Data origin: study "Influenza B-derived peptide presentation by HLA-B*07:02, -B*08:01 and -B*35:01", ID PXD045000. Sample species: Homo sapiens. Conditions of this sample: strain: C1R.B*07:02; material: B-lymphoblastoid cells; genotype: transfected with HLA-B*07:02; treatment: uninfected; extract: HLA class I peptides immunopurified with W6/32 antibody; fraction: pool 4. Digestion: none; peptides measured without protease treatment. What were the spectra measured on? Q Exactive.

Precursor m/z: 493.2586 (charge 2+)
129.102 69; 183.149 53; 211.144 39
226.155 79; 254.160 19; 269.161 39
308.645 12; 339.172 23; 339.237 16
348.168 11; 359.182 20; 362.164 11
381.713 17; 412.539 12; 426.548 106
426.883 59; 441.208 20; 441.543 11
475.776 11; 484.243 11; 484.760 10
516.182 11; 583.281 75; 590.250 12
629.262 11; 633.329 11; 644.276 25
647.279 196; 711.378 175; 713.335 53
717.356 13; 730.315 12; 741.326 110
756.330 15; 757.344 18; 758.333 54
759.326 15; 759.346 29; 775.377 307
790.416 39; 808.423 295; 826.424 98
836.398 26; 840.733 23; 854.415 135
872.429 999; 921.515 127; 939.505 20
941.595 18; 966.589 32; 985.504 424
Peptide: LPKGM(ox)SSHL
Match probability: 0.90
Mods: oxidation on M5
Molecular formula: C42H72N12O13S
Monoisotopic mass: 984.5063 Da
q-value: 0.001
From protein: Nuclear receptor-interacting protein 1 (NRIP1, P48552)
Location: 317-325
Observed mass: 984.503 Da
Order not fixed by the main ion series: M5-S7
Marked peaks: 872.429 [y8], 985.504 [p], 775.377 [y7], 808.423 [y8-CH4SO], 647.279 [y6], 711.378 [y7-CH4SO], 854.415 [b8], 826.424 [a8], 226.155 [int. PK], 583.281 [y6-CH4SO], 183.149 [a2], 790.416 [b8-CH4SO], 211.144 [b2], 269.161 [y2], 836.398 [b8-H2O], 359.182 [b7^2], 339.237 [b3], 717.356 [b7], 590.250 [y5], 629.262 [y6-H2O]